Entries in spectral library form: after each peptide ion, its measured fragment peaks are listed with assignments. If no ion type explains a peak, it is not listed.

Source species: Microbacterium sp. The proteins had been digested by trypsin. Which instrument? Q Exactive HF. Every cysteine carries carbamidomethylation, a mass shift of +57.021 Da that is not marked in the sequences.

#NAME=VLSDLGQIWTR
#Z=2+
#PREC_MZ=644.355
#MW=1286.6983
175.118=0.33 y1
185.165=0.99 a2
201.123=0.09 int(LS)
213.160=0.51 b2
276.166=0.08 y2
316.151=0.07 int(LSD)
462.246=0.09 y3
575.328=0.06 y4
703.386=0.05 y5
760.410=0.65 y6
873.490=0.32 y7
988.517=0.16 y8
1075.551=1.00 y9
Assignment confidence: near certain, 99%

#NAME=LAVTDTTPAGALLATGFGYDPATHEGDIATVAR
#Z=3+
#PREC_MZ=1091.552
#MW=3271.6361
226.118=0.05 int(PAG)
242.152=0.04 int(GAL)
246.156=0.16 y2
254.149=0.04 int(AVT-H2O)
272.160=0.05 int(AVT)
284.195=0.22 b3
286.176=0.12 int(LAT)
297.155=0.18 int(PAGA)
300.119=0.14 int(TDT-H2O)
316.151=0.12 int(VTD)
318.130=0.11 int(TDT)
357.247=0.03 a4
367.236=0.10 b4-H2O
385.244=0.16 b4
410.239=0.26 int(PAGAL)
446.272=0.05 y4
500.265=0.05 b5
517.311=0.12 y5
523.322=0.19 int(PAGALL)
583.308=0.06 b6-H2O
585.291=0.14 y11²⁺
601.313=0.06 b6
630.393=0.32 y6
684.361=0.17 b7-H2O
702.368=0.06 b7
802.438=0.24 y8
931.486=0.16 y9
1068.545=0.17 y10
1169.589=0.04 y11
1286.147=0.12 y26²⁺
1286.640=0.21 y26²⁺+i
1337.682=1.00 y13
1452.696=0.19 y14
1615.774=0.04 y15
1672.792=0.22 y16
1819.860=0.06 y17
2048.955=0.13 y20
Assignment confidence: near certain, 99%

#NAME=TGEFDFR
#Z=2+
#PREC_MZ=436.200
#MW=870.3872
74.061=0.94 a1
84.045=0.21 E-H2O immonium
102.055=0.23 E immonium
112.087=0.03 R-NH3 immonium
120.081=0.35 F immonium
131.081=0.33 a2
141.066=0.04 b2-H2O
158.092=0.11 y1-NH3
159.076=0.59 b2
175.119=0.61 y1
270.110=0.05 b3-H2O
288.119=0.10 b3
305.158=0.04 y2-NH3
322.187=1.00 y2
419.203=0.05 y3-H2O
584.280=0.20 y4
713.324=0.12 y5
770.341=0.18 y6
Assignment confidence: near certain, 99%